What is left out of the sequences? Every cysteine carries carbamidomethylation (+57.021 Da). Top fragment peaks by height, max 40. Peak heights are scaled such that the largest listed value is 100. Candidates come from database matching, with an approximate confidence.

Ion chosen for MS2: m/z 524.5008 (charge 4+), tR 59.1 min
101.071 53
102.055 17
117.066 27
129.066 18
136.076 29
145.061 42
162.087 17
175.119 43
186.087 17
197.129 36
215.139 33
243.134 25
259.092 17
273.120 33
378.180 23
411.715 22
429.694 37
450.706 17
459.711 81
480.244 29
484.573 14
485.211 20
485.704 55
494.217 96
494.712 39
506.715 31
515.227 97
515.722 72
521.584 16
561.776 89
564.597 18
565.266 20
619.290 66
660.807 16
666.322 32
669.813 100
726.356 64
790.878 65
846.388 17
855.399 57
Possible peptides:
1. SGQIEELTDYHRPYGSSR, probability 99%
PTMs: none
Monoisotopic mass: 2093.9766 Da
Precursor error: -1.2 ppm
Bonds covered: 12 of 17
Measured neutral mass: 2093.974 Da
Residues the ladder does not order: S1-G2, P13-S17
Ions assigned:
y1+: 175.119
y6+: 666.322
y7++: 411.715
y8++: 480.244
y9++: 561.776
y10++: 619.290
y11++: 669.813
y12++: 726.356
y12+++: 484.573
y13++: 790.878
y14++: 855.399
b2+: 145.061
b3+: 273.120
y11-H2O++: 660.807
y14-H2O++: 846.388
a2+: 117.066
int. GQ: 186.087
int. LT-H2O: 197.129
int. LT: 215.139
int. IE: 243.134
int. EE: 259.092
imm Q: 101.071
imm E: 102.055
imm Y: 136.076

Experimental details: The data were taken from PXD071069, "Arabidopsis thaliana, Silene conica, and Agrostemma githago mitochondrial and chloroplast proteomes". Recorded for this sample: organism: Arabidopsis thaliana; strain: Col-0; material: purified chloroplasts from rosette leaves; time: about 9 weeks after sowing; medium: potting mix, short day (10 h light); extract: PreOmics iST lysis, S-trap tryptic digest. Proteins were subjected to digestion with trypsin. Mass spectrometer: Q Exactive HF. Fragmentation method: HCD.